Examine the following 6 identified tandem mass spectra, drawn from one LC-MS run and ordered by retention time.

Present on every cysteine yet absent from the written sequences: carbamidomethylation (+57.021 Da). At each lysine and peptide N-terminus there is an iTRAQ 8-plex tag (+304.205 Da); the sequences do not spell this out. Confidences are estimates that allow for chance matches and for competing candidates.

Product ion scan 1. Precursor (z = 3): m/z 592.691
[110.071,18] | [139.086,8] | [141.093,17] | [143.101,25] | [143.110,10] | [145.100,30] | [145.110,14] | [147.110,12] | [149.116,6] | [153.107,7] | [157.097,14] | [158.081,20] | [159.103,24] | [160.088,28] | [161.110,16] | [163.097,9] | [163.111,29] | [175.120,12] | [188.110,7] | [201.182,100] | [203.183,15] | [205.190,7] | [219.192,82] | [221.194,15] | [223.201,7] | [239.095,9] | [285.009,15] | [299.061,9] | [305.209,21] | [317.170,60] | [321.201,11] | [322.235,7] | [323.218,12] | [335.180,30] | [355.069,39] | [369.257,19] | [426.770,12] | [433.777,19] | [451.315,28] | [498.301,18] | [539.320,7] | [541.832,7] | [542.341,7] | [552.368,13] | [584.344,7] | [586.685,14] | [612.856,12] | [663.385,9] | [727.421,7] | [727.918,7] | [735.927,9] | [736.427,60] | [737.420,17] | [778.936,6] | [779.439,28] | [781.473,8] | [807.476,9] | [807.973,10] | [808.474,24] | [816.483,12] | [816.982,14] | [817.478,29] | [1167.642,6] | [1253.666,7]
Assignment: KEETQTK
ID confidence: 90%
Assignments:
[110.071,18] "n/a" | [139.086,8] "n/a" | [141.093,17] "n/a" | [143.101,25] "n/a" | [143.110,10] "n/a" | [145.100,30] "n/a" | [145.110,14] "n/a" | [147.110,12] "n/a" | [149.116,6] "n/a" | [153.107,7] "n/a" | [157.097,14] "n/a" | [158.081,20] "n/a" | [159.103,24] "n/a" | [160.088,28] "n/a" | [161.110,16] "n/a" | [163.097,9] "n/a" | [163.111,29] "n/a" | [175.120,12] "n/a" | [188.110,7] "n/a" | [201.182,100] "n/a" | [203.183,15] "n/a" | [205.190,7] "n/a" | [219.192,82] "n/a" | [221.194,15] "n/a" | [223.201,7] "n/a" | [239.095,9] "n/a" | [285.009,15] "n/a" | [299.061,9] "n/a" | [305.209,21] "whole tag" | [317.170,60] "n/a" | [321.201,11] "n/a" | [322.235,7] "n/a" | [323.218,12] "n/a" | [335.180,30] "n/a" | [355.069,39] "n/a" | [369.257,19] "b_1++" | [426.770,12] "n/a" | [433.777,19] "b_2++" | [451.315,28] "y_1" | [498.301,18] "b_3++" | [539.320,7] "n/a" | [541.832,7] "n/a" | [542.341,7] "n/a" | [552.368,13] "y_2" | [584.344,7] "n/a" | [586.685,14] "precursor-H2O+++" | [612.856,12] "b_5++" | [663.385,9] "b_6++" | [727.421,7] "n/a" | [727.918,7] "n/a" | [735.927,9] "n/a" | [736.427,60] "n/a" | [737.420,17] "n/a" | [778.936,6] "n/a" | [779.439,28] "n/a" | [781.473,8] "y_4" | [807.476,9] "n/a" | [807.973,10] "n/a" | [808.474,24] "n/a" | [816.483,12] "n/a" | [816.982,14] "n/a" | [817.478,29] "n/a" | [1167.642,6] "n/a" | [1253.666,7] "n/a"

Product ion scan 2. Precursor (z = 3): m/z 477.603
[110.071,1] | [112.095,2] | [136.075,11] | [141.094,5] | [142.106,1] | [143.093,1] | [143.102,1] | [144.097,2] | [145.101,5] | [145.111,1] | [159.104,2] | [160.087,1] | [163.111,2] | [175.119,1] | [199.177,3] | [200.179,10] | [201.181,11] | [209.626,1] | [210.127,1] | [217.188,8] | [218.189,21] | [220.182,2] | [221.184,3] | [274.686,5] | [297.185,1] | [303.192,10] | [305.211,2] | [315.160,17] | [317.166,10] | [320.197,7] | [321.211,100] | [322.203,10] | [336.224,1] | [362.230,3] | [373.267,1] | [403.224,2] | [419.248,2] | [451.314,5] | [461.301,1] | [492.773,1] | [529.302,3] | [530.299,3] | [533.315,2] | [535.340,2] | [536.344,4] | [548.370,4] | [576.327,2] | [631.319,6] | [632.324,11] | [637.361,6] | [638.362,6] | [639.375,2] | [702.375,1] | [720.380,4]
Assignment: GVDSGYPK
ID confidence: 90%
Assignments:
[110.071,1] "n/a" | [112.095,2] "n/a" | [136.075,11] "immonium Y" | [141.094,5] "n/a" | [142.106,1] "n/a" | [143.093,1] "n/a" | [143.102,1] "n/a" | [144.097,2] "n/a" | [145.101,5] "n/a" | [145.111,1] "n/a" | [159.104,2] "n/a" | [160.087,1] "n/a" | [163.111,2] "n/a" | [175.119,1] "n/a" | [199.177,3] "n/a" | [200.179,10] "n/a" | [201.181,11] "n/a" | [209.626,1] "n/a" | [210.127,1] "n/a" | [217.188,8] "n/a" | [218.189,21] "n/a" | [220.182,2] "n/a" | [221.184,3] "n/a" | [274.686,5] "y_2++" | [297.185,1] "n/a" | [303.192,10] "n/a" | [305.211,2] "whole tag" | [315.160,17] "n/a" | [317.166,10] "n/a" | [320.197,7] "n/a" | [321.211,100] "n/a" | [322.203,10] "n/a" | [336.224,1] "n/a" | [362.230,3] "b_1" | [373.267,1] "n/a" | [403.224,2] "n/a" | [419.248,2] "n/a" | [451.314,5] "y_1" | [461.301,1] "b_2" | [492.773,1] "n/a" | [529.302,3] "n/a" | [530.299,3] "n/a" | [533.315,2] "n/a" | [535.340,2] "n/a" | [536.344,4] "n/a" | [548.370,4] "y_2" | [576.327,2] "b_3" | [631.319,6] "n/a" | [632.324,11] "n/a" | [637.361,6] "n/a" | [638.362,6] "n/a" | [639.375,2] "n/a" | [702.375,1] "b_5-H2O" | [720.380,4] "b_5"

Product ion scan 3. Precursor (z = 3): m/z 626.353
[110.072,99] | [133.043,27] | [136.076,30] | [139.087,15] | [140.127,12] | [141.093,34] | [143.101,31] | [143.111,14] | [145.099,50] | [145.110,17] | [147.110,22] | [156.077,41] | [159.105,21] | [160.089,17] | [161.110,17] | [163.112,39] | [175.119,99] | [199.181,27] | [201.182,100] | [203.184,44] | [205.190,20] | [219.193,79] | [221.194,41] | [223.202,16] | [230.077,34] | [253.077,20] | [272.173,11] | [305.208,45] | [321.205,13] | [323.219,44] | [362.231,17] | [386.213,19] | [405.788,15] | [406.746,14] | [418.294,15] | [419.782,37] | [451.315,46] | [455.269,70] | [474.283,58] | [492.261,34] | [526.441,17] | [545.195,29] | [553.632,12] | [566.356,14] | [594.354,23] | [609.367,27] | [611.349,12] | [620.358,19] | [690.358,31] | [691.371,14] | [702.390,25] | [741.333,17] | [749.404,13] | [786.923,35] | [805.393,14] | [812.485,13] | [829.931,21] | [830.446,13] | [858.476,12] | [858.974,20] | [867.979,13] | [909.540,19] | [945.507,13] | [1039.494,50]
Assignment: TKPHDTDWLR
ID confidence: 99%
Assignments:
[110.072,99] "immonium H" | [133.043,27] "n/a" | [136.076,30] "n/a" | [139.087,15] "n/a" | [140.127,12] "n/a" | [141.093,34] "n/a" | [143.101,31] "n/a" | [143.111,14] "n/a" | [145.099,50] "n/a" | [145.110,17] "n/a" | [147.110,22] "n/a" | [156.077,41] "n/a" | [159.105,21] "n/a" | [160.089,17] "n/a" | [161.110,17] "n/a" | [163.112,39] "n/a" | [175.119,99] "y_1" | [199.181,27] "n/a" | [201.182,100] "n/a" | [203.184,44] "n/a" | [205.190,20] "n/a" | [219.193,79] "n/a" | [221.194,41] "n/a" | [223.202,16] "n/a" | [230.077,34] "n/a" | [253.077,20] "n/a" | [272.173,11] "n/a" | [305.208,45] "n/a" | [321.205,13] "n/a" | [323.219,44] "n/a" | [362.231,17] "n/a" | [386.213,19] "n/a" | [405.788,15] "n/a" | [406.746,14] "n/a" | [418.294,15] "n/a" | [419.782,37] "b_2++" | [451.315,46] "n/a" | [455.269,70] "n/a" | [474.283,58] "y_3" | [492.261,34] "n/a" | [526.441,17] "n/a" | [545.195,29] "n/a" | [553.632,12] "n/a" | [566.356,14] "n/a" | [594.354,23] "b_5++" | [609.367,27] "n/a" | [611.349,12] "n/a" | [620.358,19] "n/a" | [690.358,31] "y_5" | [691.371,14] "n/a" | [702.390,25] "b_7++" | [741.333,17] "n/a" | [749.404,13] "n/a" | [786.923,35] "b_8-NH3++" | [805.393,14] "n/a" | [812.485,13] "n/a" | [829.931,21] "n/a" | [830.446,13] "n/a" | [858.476,12] "n/a" | [858.974,20] "n/a" | [867.979,13] "n/a" | [909.540,19] "n/a" | [945.507,13] "n/a" | [1039.494,50] "y_8"

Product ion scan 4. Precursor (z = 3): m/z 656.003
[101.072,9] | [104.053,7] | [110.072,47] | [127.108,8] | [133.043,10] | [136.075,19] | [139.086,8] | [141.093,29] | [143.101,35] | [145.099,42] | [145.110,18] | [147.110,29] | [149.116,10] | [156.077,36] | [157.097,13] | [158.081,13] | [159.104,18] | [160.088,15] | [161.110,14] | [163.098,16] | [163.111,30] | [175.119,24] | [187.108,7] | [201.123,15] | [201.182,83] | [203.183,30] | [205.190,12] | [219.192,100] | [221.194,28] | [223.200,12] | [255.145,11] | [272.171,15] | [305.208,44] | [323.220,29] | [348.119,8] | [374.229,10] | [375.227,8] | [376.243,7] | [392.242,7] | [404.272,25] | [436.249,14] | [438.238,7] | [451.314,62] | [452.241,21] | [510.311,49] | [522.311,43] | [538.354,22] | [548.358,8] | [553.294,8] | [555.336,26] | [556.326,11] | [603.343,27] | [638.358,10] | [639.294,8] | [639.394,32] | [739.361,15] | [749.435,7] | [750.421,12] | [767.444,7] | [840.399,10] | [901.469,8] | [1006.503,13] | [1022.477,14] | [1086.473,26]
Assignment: M[+15.9949]TGETMDLQTSK
ID confidence: 99%
Assignments:
[101.072,9] "immonium Q" | [104.053,7] "immonium M" | [110.072,47] "n/a" | [127.108,8] "n/a" | [133.043,10] "n/a" | [136.075,19] "n/a" | [139.086,8] "n/a" | [141.093,29] "n/a" | [143.101,35] "n/a" | [145.099,42] "n/a" | [145.110,18] "n/a" | [147.110,29] "n/a" | [149.116,10] "n/a" | [156.077,36] "n/a" | [157.097,13] "n/a" | [158.081,13] "n/a" | [159.104,18] "n/a" | [160.088,15] "n/a" | [161.110,14] "n/a" | [163.098,16] "n/a" | [163.111,30] "n/a" | [175.119,24] "n/a" | [187.108,7] "n/a" | [201.123,15] "n/a" | [201.182,83] "n/a" | [203.183,30] "n/a" | [205.190,12] "n/a" | [219.192,100] "n/a" | [221.194,28] "n/a" | [223.200,12] "n/a" | [255.145,11] "n/a" | [272.171,15] "n/a" | [305.208,44] "whole tag" | [323.220,29] "n/a" | [348.119,8] "n/a" | [374.229,10] "n/a" | [375.227,8] "y_4-H2O++" | [376.243,7] "n/a" | [392.242,7] "n/a" | [404.272,25] "n/a" | [436.249,14] "n/a" | [438.238,7] "n/a" | [451.314,62] "y_1" | [452.241,21] "b_1" | [510.311,49] "n/a" | [522.311,43] "n/a" | [538.354,22] "y_2" | [548.358,8] "n/a" | [553.294,8] "b_2" | [555.336,26] "n/a" | [556.326,11] "n/a" | [603.343,27] "n/a" | [638.358,10] "n/a" | [639.294,8] "n/a" | [639.394,32] "y_3" | [739.361,15] "b_4" | [749.435,7] "y_4-H2O" | [750.421,12] "y_4-NH3" | [767.444,7] "y_4" | [840.399,10] "b_5" | [901.469,8] "n/a" | [1006.503,13] "n/a" | [1022.477,14] "b_7-CH4SO" | [1086.473,26] "b_7"

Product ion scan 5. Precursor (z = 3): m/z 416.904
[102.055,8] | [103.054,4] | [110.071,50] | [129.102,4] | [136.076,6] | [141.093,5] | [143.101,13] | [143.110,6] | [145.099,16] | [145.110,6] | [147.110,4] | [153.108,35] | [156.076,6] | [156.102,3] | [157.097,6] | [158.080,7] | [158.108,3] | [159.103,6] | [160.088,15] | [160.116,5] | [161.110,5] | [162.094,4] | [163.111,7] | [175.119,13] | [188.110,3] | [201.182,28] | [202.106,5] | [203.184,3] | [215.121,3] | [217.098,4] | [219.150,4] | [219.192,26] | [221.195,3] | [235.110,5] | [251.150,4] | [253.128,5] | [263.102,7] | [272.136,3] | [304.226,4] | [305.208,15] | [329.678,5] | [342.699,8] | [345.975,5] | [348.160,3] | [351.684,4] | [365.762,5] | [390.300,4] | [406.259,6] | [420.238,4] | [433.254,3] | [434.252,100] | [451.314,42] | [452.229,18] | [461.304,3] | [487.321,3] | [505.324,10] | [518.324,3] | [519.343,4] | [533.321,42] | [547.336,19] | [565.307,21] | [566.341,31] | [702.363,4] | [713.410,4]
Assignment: LEHLYNR
ID confidence: 90%
Assignments:
[102.055,8] "immonium E" | [103.054,4] "n/a" | [110.071,50] "immonium H" | [129.102,4] "n/a" | [136.076,6] "immonium Y" | [141.093,5] "n/a" | [143.101,13] "n/a" | [143.110,6] "n/a" | [145.099,16] "n/a" | [145.110,6] "n/a" | [147.110,4] "n/a" | [153.108,35] "n/a" | [156.076,6] "n/a" | [156.102,3] "n/a" | [157.097,6] "n/a" | [158.080,7] "n/a" | [158.108,3] "n/a" | [159.103,6] "n/a" | [160.088,15] "n/a" | [160.116,5] "n/a" | [161.110,5] "n/a" | [162.094,4] "n/a" | [163.111,7] "n/a" | [175.119,13] "y_1" | [188.110,3] "n/a" | [201.182,28] "n/a" | [202.106,5] "n/a" | [203.184,3] "n/a" | [215.121,3] "n/a" | [217.098,4] "n/a" | [219.150,4] "n/a" | [219.192,26] "n/a" | [221.195,3] "n/a" | [235.110,5] "n/a" | [251.150,4] "n/a" | [253.128,5] "n/a" | [263.102,7] "n/a" | [272.136,3] "y_2-NH3" | [304.226,4] "n/a" | [305.208,15] "whole tag" | [329.678,5] "n/a" | [342.699,8] "b_3++" | [345.975,5] "n/a" | [348.160,3] "n/a" | [351.684,4] "y_5++" | [365.762,5] "n/a" | [390.300,4] "a_1" | [406.259,6] "n/a" | [420.238,4] "n/a" | [433.254,3] "n/a" | [434.252,100] "n/a" | [451.314,42] "n/a" | [452.229,18] "y_3" | [461.304,3] "n/a" | [487.321,3] "n/a" | [505.324,10] "n/a" | [518.324,3] "n/a" | [519.343,4] "a_2" | [533.321,42] "n/a" | [547.336,19] "b_2" | [565.307,21] "y_4" | [566.341,31] "n/a" | [702.363,4] "y_5" | [713.410,4] "n/a"

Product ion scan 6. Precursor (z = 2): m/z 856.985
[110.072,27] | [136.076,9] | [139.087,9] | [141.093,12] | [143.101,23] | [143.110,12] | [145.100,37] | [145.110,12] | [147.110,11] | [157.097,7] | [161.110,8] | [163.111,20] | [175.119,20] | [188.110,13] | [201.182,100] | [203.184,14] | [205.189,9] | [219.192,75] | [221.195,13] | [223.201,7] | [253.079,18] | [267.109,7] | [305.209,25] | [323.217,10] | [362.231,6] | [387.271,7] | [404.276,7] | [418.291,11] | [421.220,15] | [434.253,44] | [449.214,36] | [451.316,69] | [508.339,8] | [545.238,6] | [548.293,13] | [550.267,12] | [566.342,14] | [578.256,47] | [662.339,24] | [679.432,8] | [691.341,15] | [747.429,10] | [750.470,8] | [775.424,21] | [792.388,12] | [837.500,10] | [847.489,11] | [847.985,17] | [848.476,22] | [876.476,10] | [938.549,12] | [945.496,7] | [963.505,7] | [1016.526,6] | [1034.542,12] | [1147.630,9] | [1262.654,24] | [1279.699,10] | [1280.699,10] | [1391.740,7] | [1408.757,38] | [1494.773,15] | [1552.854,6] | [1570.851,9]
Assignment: ENNLTSALDK
ID confidence: 99%
Assignments:
[110.072,27] "n/a" | [136.076,9] "n/a" | [139.087,9] "n/a" | [141.093,12] "n/a" | [143.101,23] "n/a" | [143.110,12] "n/a" | [145.100,37] "n/a" | [145.110,12] "n/a" | [147.110,11] "n/a" | [157.097,7] "n/a" | [161.110,8] "n/a" | [163.111,20] "n/a" | [175.119,20] "n/a" | [188.110,13] "n/a" | [201.182,100] "n/a" | [203.184,14] "n/a" | [205.189,9] "n/a" | [219.192,75] "n/a" | [221.195,13] "n/a" | [223.201,7] "n/a" | [253.079,18] "n/a" | [267.109,7] "n/a" | [305.209,25] "n/a" | [323.217,10] "n/a" | [362.231,6] "n/a" | [387.271,7] "n/a" | [404.276,7] "n/a" | [418.291,11] "n/a" | [421.220,15] "n/a" | [434.253,44] "b_1" | [449.214,36] "n/a" | [451.316,69] "y_1" | [508.339,8] "n/a" | [545.238,6] "n/a" | [548.293,13] "b_2" | [550.267,12] "n/a" | [566.342,14] "y_2" | [578.256,47] "n/a" | [662.339,24] "b_3" | [679.432,8] "y_3" | [691.341,15] "n/a" | [747.429,10] "a_4" | [750.470,8] "y_4" | [775.424,21] "b_4" | [792.388,12] "n/a" | [837.500,10] "y_5" | [847.489,11] "n/a" | [847.985,17] "precursor-H2O++" | [848.476,22] "precursor-NH3++" | [876.476,10] "b_5" | [938.549,12] "y_6" | [945.496,7] "b_6-H2O" | [963.505,7] "b_6" | [1016.526,6] "b_7-H2O" | [1034.542,12] "b_7" | [1147.630,9] "b_8" | [1262.654,24] "b_9" | [1279.699,10] "y_9" | [1280.699,10] "y_9 M+1" | [1391.740,7] "n/a" | [1408.757,38] "n/a" | [1494.773,15] "n/a" | [1552.854,6] "n/a" | [1570.851,9] "n/a"

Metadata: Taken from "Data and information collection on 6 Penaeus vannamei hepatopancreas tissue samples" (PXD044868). Sample organism: Penaeus vannamei. The sample: material: hepatopancreas; treatment: white spot syndrome virus infection; time: 12 h post infection. The digestion used trypsin. MS/MS acquired on Q Exactive HF.